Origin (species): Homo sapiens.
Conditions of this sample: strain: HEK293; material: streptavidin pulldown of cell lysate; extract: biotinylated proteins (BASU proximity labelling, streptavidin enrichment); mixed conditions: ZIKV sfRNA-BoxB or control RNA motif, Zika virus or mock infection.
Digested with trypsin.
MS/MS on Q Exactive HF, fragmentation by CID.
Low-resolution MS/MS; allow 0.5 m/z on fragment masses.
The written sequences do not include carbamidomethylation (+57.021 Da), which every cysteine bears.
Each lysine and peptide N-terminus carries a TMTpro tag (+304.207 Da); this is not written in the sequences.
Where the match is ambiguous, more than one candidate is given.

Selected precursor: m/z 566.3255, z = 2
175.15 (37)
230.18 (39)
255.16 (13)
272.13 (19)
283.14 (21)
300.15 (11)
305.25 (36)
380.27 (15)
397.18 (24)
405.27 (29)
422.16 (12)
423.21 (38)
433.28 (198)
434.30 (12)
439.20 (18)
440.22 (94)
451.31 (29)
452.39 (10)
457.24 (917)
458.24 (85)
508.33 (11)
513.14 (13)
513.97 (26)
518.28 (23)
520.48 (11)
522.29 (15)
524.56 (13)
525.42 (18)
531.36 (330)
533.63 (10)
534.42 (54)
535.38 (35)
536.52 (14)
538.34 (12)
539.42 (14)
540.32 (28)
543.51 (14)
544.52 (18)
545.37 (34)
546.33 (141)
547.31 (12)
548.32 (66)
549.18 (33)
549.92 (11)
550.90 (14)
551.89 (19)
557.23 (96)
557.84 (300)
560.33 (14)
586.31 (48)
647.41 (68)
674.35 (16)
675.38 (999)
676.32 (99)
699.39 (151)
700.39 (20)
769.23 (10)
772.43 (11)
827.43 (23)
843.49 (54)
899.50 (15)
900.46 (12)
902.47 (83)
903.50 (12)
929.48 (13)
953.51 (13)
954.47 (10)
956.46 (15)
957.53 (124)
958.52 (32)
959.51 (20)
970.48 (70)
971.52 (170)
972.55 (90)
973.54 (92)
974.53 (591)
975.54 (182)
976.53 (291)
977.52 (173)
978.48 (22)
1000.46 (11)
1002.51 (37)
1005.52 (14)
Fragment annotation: {"175.15": "y1 +R", "457.24": "y4 +PAN", "586.31": "y5 +E", "699.39": "y6 +I", "433.28": "b1 +Q", "546.33": "b2 +I", "675.38": "b3 +E", "843.49": "b5 +PA", "957.53": "b6 +N", "440.22": "y4-NH3", "405.27": "a1", "518.28": "a2", "647.41": "a3", "557.23": "precursor-H2O(2+)", "434.30": "b1+i", "458.24": "y4+i", "547.31": "b2+i", "676.32": "b3+i", "700.39": "y6+i", "958.52": "b6+i"}
Top hit: QIEPANR
Confidence in the match: 99%
PTMs: only the fixed ones | Theoretical neutral mass: 1130.6369 Da | Mass error: -0.4 ppm | Explained intensity: 49% | Backbone bonds with an ion: 5 of 6 | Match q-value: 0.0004 | Observed mass: 1130.636 Da